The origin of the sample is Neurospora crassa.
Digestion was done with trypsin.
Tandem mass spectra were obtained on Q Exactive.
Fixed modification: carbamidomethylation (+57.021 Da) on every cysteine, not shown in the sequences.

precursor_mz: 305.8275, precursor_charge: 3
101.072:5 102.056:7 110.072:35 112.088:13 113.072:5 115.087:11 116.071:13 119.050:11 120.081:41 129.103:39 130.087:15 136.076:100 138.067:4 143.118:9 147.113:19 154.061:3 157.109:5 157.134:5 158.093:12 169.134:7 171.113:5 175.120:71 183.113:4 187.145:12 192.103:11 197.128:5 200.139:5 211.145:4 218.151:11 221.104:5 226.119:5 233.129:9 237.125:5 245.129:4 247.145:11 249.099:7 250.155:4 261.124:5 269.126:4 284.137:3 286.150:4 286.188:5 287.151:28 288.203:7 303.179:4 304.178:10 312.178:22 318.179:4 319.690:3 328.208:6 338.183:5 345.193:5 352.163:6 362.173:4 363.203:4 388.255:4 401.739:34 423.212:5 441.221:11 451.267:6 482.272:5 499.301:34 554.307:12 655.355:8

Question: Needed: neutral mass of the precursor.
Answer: 914.461 Da, where the mass equals 3 times (m/z − 1.00728).

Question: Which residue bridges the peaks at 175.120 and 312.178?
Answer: A difference of 137.058 is observed; it matches histidine (H), residue mass 137.059.

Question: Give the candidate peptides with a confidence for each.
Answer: PYTLEHR
Certainty: probable, 95%
Competing matches: -

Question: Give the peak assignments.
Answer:
  175.120 y1
  312.178 y2
  441.221 y3
  554.307 y4
  655.355 y5
  261.124 b2
  362.173 b3
  157.109 y1-H2O
  158.093 y1-NH3
  423.212 y3-H2O
  233.129 a2
  102.056 Imm-E
  110.072 Imm-H
  112.088 Imm-R-NH3
  136.076 Imm-Y

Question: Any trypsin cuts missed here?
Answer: None.

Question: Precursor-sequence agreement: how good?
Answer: With a calculated m/z of 305.8276, the error comes to -0.4 ppm.

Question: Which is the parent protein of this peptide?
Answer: Inorganic pyrophosphatase (ipp-1, Q6MVH7), residues 13 to 19.

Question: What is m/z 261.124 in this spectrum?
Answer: At m/z 261.124 the ion is b2, which denotes the first 2 residues (PY), charge 1+.